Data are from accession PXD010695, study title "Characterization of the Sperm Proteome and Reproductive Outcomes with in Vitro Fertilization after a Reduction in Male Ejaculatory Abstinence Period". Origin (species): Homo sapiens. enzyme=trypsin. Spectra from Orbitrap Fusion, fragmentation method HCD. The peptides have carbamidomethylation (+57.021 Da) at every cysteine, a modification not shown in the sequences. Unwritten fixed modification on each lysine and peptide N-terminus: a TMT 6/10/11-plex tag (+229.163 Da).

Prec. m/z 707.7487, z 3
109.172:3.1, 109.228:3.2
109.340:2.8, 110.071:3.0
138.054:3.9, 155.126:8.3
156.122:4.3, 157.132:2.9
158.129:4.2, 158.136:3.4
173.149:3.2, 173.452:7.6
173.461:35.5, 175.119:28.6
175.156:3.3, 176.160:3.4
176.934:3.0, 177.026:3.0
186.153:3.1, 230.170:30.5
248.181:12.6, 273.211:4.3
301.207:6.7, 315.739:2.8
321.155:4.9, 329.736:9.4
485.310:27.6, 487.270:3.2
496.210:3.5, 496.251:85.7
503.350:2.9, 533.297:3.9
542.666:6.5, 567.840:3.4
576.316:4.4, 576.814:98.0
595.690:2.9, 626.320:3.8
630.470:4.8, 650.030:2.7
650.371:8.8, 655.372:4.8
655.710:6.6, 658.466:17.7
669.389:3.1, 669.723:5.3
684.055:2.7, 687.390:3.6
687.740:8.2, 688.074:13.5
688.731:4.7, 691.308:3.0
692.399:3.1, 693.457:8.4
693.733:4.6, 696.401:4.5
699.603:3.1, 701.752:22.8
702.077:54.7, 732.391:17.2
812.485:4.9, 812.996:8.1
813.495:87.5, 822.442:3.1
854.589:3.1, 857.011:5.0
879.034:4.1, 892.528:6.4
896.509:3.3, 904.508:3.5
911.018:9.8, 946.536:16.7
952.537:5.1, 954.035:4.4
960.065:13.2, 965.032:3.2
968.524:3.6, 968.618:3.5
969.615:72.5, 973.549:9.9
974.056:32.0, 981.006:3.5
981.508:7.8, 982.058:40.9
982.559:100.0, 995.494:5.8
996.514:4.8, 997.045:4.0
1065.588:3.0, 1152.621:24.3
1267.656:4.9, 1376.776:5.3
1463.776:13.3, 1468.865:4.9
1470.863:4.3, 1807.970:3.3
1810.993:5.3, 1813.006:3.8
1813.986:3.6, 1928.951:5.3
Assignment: AKPVN(deam)SKPDSAYR - 0.99
PTMs: deamidation on N5
Theoretical neutral mass: 2120.2198 Da
Matched intensity: 55%
Species: Homo sapiens
Annotation: y8^2+ = 576.814, b9^2+ = 813.495, y4 = 496.251, b5 = 969.615, precursor-NH3^3+ = 702.077, b12^2+ = 974.056, tag ion = 230.170, y1 = 175.119, b5^2+ = 485.310, y8 = 1152.621, b2 = 658.466, y11^2+ = 732.391, y11 = 1463.776, y12^2+ = 911.018, b2^2+ = 329.736, b1 = 301.207, b11^2+ = 892.528, b10^2+ = 857.011, y9 = 1267.656, y2-NH3 = 321.155, a2 = 630.470, a1 = 273.211, y7^2+ = 533.297, b4 = 854.589, y7 = 1065.588, y6-NH3 = 691.308